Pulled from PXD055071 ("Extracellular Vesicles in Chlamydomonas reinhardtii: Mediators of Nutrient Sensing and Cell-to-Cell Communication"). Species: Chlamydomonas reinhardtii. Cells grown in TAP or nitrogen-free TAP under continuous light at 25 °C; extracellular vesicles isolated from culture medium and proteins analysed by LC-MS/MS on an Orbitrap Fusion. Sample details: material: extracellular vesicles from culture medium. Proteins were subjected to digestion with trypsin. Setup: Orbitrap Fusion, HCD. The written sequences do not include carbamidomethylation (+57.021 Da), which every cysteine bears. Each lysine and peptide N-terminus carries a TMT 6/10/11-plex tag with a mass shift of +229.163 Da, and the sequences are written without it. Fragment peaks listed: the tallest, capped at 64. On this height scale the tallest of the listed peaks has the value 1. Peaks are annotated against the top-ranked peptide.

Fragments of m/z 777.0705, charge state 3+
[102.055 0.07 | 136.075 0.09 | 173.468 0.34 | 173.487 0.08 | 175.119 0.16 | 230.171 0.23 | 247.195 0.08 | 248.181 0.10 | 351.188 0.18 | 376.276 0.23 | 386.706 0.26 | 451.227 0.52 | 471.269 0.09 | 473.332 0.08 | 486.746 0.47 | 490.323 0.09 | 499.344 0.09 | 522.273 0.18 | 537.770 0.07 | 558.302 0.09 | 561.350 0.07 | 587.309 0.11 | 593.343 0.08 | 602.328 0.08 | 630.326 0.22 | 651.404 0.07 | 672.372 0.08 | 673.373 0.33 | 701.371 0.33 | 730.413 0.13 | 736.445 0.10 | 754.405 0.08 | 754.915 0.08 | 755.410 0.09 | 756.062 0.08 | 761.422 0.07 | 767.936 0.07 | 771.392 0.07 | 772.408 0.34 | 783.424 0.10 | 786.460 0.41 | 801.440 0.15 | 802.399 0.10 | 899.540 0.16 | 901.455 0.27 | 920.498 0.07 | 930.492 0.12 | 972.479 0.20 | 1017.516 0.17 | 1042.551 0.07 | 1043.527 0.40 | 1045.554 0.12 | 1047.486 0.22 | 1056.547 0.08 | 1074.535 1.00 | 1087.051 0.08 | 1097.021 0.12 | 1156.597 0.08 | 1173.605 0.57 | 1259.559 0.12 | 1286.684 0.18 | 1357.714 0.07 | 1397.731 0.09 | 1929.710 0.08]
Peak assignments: 175.119 (y1+), 593.343 (y5+), 730.413 (y6+), 801.440 (y7+), 930.492 (y8+), 1017.516 (y9+), 1074.535 (y10+), 537.770 (y10++), 1173.605 (y11+), 587.309 (y11++), 1286.684 (y12+), 1357.714 (y13+), 630.326 (b4+), 701.371 (b5+), 772.408 (b6+), 901.455 (b7+), 972.479 (b8+), 1043.527 (b9+), 1156.597 (b10+), 754.405 (b6-H2O+), 673.373 (a5+), 771.392 (parent-NH3+++), 102.055 (E immonium), 136.075 (Y immonium), 230.171 (intact tag)
Best candidate: EAAEAAEAALVGSEAHALAYR (99%)
Modifications: only the fixed ones
Monoisotopic mass: 2328.1913 Da
Mass error: -0.7 ppm
Share of listed intensity explained: 50%
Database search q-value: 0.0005
Order not shown by the fragments: E1-E4, A17-Y20